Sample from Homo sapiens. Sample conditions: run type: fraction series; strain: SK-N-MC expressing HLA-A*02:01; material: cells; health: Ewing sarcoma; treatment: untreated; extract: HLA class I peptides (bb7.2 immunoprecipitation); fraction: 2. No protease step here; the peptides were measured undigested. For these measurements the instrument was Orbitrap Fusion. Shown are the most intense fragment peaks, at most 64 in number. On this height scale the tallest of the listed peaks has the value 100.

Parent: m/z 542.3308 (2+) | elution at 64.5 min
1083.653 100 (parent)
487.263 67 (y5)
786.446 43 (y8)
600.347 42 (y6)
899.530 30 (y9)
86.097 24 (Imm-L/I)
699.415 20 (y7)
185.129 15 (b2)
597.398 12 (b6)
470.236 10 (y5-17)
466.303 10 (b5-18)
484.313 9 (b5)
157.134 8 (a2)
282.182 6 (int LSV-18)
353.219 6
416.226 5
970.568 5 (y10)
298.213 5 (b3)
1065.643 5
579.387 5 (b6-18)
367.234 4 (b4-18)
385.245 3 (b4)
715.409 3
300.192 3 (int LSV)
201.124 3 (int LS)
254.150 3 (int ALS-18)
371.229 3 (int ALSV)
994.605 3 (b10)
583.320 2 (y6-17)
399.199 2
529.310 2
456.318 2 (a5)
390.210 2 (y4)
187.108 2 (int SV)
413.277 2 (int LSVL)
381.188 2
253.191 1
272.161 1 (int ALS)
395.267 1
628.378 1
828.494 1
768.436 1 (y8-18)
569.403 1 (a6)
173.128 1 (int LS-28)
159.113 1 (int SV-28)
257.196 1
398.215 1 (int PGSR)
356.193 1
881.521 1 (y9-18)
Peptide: LALSVLPGSRA
How sure: 0.99
Formula: C48H86N14O14; Error: +2.1 ppm; Matched intensity: 93%; Source protein: Mesencephalic astrocyte-derived neurotrophic factor (MANF, P55145); Organism: Homo sapiens; Residues whose order the peaks leave open: G8-R10